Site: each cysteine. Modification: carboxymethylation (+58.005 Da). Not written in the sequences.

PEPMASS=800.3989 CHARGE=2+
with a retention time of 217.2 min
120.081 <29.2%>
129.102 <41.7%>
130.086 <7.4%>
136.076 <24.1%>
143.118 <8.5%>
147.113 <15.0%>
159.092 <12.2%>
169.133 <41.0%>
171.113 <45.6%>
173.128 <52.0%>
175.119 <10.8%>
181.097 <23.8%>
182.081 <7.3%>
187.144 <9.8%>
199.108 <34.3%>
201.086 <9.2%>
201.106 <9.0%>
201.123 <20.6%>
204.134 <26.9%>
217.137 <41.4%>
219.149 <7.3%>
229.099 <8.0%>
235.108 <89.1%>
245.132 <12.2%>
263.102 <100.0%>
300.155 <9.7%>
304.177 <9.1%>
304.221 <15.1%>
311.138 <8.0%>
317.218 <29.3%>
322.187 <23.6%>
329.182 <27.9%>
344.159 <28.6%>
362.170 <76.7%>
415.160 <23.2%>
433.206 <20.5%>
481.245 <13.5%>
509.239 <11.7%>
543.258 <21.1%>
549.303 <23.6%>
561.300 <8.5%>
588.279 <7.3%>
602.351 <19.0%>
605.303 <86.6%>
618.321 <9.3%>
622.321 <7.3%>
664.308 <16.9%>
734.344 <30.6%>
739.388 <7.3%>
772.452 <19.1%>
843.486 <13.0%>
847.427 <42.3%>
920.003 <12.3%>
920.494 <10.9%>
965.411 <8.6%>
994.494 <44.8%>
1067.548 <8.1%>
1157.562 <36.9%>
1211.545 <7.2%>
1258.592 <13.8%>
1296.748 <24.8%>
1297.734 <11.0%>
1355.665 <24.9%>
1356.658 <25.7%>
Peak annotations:
- 175.119: y1
- 322.187: y2
- 605.303: y5
- 734.344: y6
- 847.427: y7
- 994.494: y8
- 1157.562: y9
- 1258.592: y10
- 1355.665: y11
- 245.132: b2
- 304.177: y2-H2O
- 588.279: b5-H2O
- 217.137: a2
- 344.159: internal-PTY-H2O
- 362.170: internal-PTY
- 509.239: internal-PTYF
- 622.321: internal-PTYFL
- 120.081: imm F
- 136.076: imm Y
- 1356.658: y11 iso1
Candidates, best first:
1. IMPTYFLEPGEFR [secure]
Modified residues: none | Chemical formula: C76H110N16O20S | Monoisotopic mass: 1598.7803 Da | Backbone bonds with an ion: 9 of 12 | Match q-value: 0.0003

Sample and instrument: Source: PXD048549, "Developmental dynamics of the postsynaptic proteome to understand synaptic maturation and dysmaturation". Species listed for the study: Callithrix jacchus and Mus musculus. Sample conditions: health: normal; time: adult; extract: postsynaptic density fraction. The peptides come from proteins digested with trypsin. The instrument in this experiment was Q Exactive HF-X; ions were fragmented by HCD.